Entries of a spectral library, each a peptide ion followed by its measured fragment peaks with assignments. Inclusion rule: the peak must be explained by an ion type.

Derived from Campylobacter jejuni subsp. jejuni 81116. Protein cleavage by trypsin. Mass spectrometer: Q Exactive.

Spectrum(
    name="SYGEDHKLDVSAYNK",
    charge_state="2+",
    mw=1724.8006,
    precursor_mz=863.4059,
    mz_values=np.array([110.071, 129.102, 130.088, 136.076, 147.113, 223.108, 244.129, 251.102, 261.156, 424.221, 582.290, 681.355, 689.255, 738.357, 796.381, 817.342, 854.901, 909.463, 930.432, 1045.459, 1144.514, 1302.581, 1465.656]),
    intensity_values=np.array([34, 100, 32, 69, 50, 77, 20, 19, 62, 22, 20, 22, 24, 20, 17, 25, 23, 23, 13, 32, 19, 21, 17]),
    label=["imm H", "y1-H2O", "y1-NH3", "imm Y", "y1", "a2", "y2-NH3", "b2", "y2", "y3", "y5", "y6", "b6", "y13^2", "y7", "b7", "p-NH3^2", "y8", "b8", "b9", "b10", "b12", "b13"]
)
Reliability: 99%

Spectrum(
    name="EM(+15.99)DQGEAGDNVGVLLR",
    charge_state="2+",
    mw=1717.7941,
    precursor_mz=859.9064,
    mz_values=np.array([102.055, 175.118, 213.087, 259.075, 288.202, 374.102, 401.287, 557.375, 559.176, 770.474, 942.536, 1013.571, 1142.618, 1199.640, 1310.661, 1327.681, 1442.719]),
    intensity_values=np.array([20, 45, 37, 46, 18, 24, 34, 49, 22, 54, 84, 100, 32, 98, 14, 19, 35]),
    label=["a1", "y1", "b2-CH4SO", "b2-H2O", "y2", "b3-H2O", "y3", "y5", "b5-H2O", "y7", "y9", "y10", "y11", "y12", "y13-NH3", "y13", "y14"]
)
Reliability: 99%